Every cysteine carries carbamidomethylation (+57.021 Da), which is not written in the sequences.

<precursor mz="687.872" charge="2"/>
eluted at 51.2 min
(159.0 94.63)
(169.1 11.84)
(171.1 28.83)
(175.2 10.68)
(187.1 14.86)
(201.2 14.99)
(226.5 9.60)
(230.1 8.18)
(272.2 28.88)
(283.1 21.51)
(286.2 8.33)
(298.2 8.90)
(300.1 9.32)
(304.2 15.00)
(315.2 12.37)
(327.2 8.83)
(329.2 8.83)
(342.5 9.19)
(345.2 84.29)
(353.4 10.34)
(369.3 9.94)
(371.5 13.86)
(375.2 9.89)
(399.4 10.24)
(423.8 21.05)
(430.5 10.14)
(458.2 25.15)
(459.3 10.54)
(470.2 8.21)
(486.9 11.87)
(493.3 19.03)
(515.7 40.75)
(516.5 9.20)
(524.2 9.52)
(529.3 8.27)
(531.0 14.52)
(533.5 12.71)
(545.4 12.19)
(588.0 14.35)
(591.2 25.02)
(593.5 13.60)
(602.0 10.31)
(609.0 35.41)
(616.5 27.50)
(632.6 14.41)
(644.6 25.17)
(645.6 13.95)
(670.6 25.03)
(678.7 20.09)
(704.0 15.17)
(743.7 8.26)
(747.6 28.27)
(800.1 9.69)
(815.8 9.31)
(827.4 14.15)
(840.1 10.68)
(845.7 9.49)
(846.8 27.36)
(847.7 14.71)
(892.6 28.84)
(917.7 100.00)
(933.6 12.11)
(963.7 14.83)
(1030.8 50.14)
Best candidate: SAWIAVDVTKER [99%]
Modifications: none | Formula: C61H99N17O19 | Share of listed intensity explained: 40% | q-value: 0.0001 | Protein: Uncharacterized protein (BK022_05800, A0A1S1P321) | Protein positions: 10-21 | Protein's organism: Methylorubrum extorquens | Measured neutral mass: 1373.729 Da
Annotated peaks: 175.2 is y1, 286.2 is y2-H2O, 304.2 is y2, 327.2 is b3-H2O, 345.2 is b3, 423.8 is y7++, 458.2 is b4, 459.3 is b4 iso1, 515.7 is y9++, 529.3 is b5, 533.5 is y4, 609.0 is y10++, 632.6 is y5, 644.6 is y11++, 743.7 is b7, 747.6 is y6, 917.7 is y8, 1030.8 is y9

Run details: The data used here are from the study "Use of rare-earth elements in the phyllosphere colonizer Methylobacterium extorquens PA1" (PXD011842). Taxonomy: Methylorubrum extorquens PA1. The sample: strain: PA1; material: bacterial cells. Digestion enzyme: trypsin. Acquired on Orbitrap Fusion with HCD. MS2 resolution: low (0.5 m/z tolerance).